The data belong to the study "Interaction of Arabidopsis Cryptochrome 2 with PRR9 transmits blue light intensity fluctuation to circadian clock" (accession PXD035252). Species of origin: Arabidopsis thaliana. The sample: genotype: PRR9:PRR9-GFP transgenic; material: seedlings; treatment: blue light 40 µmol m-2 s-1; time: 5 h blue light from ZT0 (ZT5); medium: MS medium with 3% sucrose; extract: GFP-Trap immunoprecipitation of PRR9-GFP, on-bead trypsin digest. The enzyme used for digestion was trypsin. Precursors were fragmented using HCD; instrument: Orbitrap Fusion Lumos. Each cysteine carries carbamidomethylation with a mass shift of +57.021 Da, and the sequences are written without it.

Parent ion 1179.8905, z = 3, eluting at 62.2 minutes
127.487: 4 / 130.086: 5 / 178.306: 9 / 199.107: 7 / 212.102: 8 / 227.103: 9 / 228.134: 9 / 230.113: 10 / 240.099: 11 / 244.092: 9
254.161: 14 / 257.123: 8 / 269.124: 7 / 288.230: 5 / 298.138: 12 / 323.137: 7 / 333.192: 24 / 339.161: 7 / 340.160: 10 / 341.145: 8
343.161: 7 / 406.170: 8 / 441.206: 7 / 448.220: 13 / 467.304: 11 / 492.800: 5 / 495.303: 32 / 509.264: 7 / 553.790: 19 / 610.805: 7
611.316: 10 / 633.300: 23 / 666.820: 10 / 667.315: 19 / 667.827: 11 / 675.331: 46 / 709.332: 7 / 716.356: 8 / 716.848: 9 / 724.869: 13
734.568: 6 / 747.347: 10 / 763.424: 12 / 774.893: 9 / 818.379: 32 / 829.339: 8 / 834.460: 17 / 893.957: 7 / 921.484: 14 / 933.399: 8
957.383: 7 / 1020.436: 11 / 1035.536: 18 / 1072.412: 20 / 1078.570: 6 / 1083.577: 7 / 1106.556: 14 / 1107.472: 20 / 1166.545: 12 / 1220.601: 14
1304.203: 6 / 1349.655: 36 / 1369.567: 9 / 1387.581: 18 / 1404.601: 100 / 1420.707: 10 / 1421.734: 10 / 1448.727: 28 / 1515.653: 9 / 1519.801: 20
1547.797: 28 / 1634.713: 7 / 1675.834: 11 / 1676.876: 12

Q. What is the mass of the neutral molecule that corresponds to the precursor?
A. 3536.650 Da. Working: subtract the proton mass 1.00728 from the m/z, then multiply by 3.

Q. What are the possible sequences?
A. RPQLPGNASNANEVVQQTTQPEASSDANGQDWK, 99%

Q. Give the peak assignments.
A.
y1-NH3	130.09
int PE-CO	199.11
int QT-H2O	212.10
int PE	227.10
int VQ	228.13
int QT	230.11
int NE	244.09
b2	254.16
int QQ	257.12
int PGN	269.12
int PEA	298.14
y2	333.19
int PGNA	340.16
int NEV	343.16
y3	448.22
b4	495.30
b10-H2O++	509.26
b11++	553.79
b12++	610.81
y5	633.30
b13-NH3++	666.82
b13++	675.33
b14-NH3++	716.36
b14++	724.87
y6	747.35
b7	763.42
y7	818.38
b8	834.46
b17-NH3++	893.96
b9	921.48
y8	933.40
y9	1020.44
b10	1035.54
a11	1078.57
b11	1106.56
y10	1107.47
b12	1220.60
b13	1349.66
y13-NH3	1387.58
y13	1404.60
b14	1448.73
y14-NH3	1515.65
a15	1519.80
b15	1547.80
b16	1675.83